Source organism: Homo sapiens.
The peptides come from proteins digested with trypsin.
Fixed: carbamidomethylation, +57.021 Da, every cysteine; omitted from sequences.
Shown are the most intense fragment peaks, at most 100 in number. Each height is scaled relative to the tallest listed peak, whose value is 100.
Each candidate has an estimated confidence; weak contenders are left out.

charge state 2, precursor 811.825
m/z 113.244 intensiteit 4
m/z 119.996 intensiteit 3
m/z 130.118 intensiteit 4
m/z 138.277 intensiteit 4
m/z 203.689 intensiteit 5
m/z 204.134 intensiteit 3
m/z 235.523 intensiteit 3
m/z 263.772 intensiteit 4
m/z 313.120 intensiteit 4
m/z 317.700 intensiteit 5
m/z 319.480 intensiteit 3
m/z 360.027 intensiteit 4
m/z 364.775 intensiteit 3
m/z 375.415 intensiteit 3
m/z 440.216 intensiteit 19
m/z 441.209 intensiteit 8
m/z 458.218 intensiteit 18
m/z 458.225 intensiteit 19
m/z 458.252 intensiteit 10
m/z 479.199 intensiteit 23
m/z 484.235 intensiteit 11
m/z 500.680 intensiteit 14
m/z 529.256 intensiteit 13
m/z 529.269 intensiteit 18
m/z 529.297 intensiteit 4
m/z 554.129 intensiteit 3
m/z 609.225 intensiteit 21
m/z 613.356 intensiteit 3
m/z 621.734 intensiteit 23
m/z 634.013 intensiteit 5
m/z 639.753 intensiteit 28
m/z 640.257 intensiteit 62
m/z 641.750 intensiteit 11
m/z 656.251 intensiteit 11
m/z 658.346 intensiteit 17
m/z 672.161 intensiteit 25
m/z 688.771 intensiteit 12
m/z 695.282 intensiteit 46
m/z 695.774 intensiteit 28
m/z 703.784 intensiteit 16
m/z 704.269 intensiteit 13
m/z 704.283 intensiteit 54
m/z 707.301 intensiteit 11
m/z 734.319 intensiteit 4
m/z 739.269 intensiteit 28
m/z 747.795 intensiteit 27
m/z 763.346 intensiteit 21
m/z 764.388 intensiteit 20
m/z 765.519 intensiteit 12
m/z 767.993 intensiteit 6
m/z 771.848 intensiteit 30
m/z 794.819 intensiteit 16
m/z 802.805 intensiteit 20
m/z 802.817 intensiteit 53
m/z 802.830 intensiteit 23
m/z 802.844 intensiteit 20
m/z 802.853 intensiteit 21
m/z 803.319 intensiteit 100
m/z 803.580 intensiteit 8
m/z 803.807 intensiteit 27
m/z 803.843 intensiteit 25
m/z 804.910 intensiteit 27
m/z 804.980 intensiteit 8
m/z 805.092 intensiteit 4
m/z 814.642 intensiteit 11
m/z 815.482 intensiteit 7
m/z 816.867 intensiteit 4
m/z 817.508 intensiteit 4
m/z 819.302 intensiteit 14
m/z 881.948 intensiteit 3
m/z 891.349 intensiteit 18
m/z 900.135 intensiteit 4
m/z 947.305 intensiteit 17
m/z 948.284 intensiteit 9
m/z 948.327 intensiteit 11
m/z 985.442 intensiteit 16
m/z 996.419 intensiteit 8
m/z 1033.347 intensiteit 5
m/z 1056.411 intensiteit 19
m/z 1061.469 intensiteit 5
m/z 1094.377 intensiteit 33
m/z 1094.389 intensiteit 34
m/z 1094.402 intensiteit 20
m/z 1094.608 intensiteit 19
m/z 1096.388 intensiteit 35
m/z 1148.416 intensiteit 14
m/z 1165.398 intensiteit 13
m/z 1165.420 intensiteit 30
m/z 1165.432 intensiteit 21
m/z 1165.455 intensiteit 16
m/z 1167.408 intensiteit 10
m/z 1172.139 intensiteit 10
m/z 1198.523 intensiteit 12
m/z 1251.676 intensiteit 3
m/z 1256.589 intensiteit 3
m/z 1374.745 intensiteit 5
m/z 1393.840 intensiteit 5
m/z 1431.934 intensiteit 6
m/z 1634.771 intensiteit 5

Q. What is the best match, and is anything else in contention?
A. ESQLAFY(+79.97)HCMEK (99%)

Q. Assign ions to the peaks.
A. b4-H2O (440.216), b4 (458.225), b5 (529.256), y9++ (639.753), int(Y(+79.97)HCM) (672.161), y10-NH3++ (695.282), y10++ (703.784), y5 (704.283), prec-H2O++ (802.817), prec-NH3++ (803.319), y6 (947.305), b8 (1056.411), y7 (1094.389), y8 (1165.420)

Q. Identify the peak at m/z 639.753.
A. Peak m/z 639.753 -> y9++: the last 9 residues (LAFYHCMEK), charge 2+.

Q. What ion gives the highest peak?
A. The peak at m/z 803.319 comes from prec-NH3++, that is, the whole peptide after loss of ammonia.

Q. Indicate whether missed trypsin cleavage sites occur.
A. None were missed.

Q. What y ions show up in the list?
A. y5, y6, y7, y8, y9 and y10.